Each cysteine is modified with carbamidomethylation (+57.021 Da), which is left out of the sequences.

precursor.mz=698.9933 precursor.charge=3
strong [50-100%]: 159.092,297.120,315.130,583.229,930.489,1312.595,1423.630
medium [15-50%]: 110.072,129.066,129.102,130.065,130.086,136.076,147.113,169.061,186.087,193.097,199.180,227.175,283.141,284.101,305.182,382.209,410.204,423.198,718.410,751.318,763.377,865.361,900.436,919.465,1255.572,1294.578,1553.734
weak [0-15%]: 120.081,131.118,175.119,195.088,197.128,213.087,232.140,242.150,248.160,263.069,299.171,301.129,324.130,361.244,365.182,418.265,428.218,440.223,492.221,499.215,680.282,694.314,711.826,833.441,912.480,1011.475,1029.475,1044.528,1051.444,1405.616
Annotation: y1 = 147.113, y3 = 361.244, y7 = 718.410, y8 = 833.441, y9 = 930.489, y10 = 1044.528, b2 = 195.088, b3 = 324.130, b4 = 423.198, b5 = 583.229, b6 = 680.282, b7 = 751.318, b8 = 865.361, b9 = 1051.444, y1-H2O = 129.102, y1-NH3 = 130.086, y9-H2O = 912.480, int(PAN) = 283.141, int(PDTNA) = 499.215, imm H = 110.072, imm W = 159.092
Leading candidate: HGEVCPANWNPDTNAATIK
Reliability: near certain
Mods: only the fixed ones
Matched intensity: 38%
Cleavages seen: 13 of 18
Precursor neutral mass: 2093.958 Da
Stretches of unproven order: H1-G2, T13-A16, T17-I18

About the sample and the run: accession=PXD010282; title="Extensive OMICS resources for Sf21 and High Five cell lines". The study covers Spodoptera frugiperda and Trichoplusia ni. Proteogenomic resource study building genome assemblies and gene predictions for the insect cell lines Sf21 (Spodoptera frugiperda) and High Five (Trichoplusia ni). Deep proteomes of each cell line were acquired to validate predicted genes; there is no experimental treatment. Experimental condition: strain: Sf21; material: cells; extract: tryptic peptides, high pH reversed-phase prefractionated; method: MaxQuant Andromeda peak list, HCD FTMS. The digest was prepared with trypsin. Fragments with a clear isotope pattern were recalculated as singly charged ions.